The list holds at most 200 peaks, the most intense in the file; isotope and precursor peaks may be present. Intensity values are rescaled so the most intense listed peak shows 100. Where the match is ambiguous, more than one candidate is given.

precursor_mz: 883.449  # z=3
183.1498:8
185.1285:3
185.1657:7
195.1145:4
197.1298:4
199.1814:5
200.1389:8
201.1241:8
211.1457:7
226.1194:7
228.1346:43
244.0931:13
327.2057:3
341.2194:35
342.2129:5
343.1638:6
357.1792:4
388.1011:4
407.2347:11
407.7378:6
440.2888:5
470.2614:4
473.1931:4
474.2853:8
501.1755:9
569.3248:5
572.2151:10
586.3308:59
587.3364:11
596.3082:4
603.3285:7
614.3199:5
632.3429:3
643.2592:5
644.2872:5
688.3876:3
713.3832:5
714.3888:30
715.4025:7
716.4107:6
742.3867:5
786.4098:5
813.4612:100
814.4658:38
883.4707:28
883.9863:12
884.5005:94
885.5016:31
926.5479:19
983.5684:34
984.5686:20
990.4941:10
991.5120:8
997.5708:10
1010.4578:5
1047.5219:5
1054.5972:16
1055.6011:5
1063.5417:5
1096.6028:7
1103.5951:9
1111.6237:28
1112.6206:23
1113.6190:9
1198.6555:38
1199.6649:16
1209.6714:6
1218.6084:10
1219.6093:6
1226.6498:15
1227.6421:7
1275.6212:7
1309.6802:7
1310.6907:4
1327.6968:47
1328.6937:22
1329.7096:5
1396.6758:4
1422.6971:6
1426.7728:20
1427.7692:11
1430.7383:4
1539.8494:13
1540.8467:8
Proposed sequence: GVEEQTKAFLDGFNEVAPLEWLR
Confidence: 0.90
Formula: C121H182N30O37; Monoisotopic mass: 2647.3282 Da; Backbone bonds with an ion: 10 of 22; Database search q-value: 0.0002; From protein: NEDD4-like E3 ubiquitin-protein ligase WWP2 (Wwp2, Q9DBH0); Position in protein: 716-738; Species: Mus musculus; Neutral mass: 2647.325 Da; Order taken from the database: G1-T6, K7-F9, N14-E15, V16-A17, P18-L19, W21-R23
Ions assigned: 813.4612 (y6+); 814.4658 (y6+ 13C); 983.5684 (y8+); 984.5686 (y8+ 13C); 1226.6498 (y10+); 407.2347 (y6++); 1218.6084 (b11+); 990.4941 (b9+); 1103.5951 (b10+); 474.2853 (y3+); 1275.6212 (b12+); 603.3285 (y4+); 1219.6093 (b11+ 13C); 343.1638 (NEV internal); 407.7378 (y6++ 13C); 1422.6971 (b13+); 644.2872 (b6+); 1430.7383 (y12+)

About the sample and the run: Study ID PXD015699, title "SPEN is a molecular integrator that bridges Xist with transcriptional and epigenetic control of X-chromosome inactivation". Species: Mus musculus. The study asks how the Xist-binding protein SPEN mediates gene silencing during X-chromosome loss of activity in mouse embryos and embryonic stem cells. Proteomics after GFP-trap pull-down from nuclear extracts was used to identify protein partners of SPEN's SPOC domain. The sample: material: nuclear extract; extract: GFP-trap immunoprecipitate. Digestion of the proteins employed trypsin. For these measurements the instrument was Q Exactive HF-X and fragmentation was done by HCD.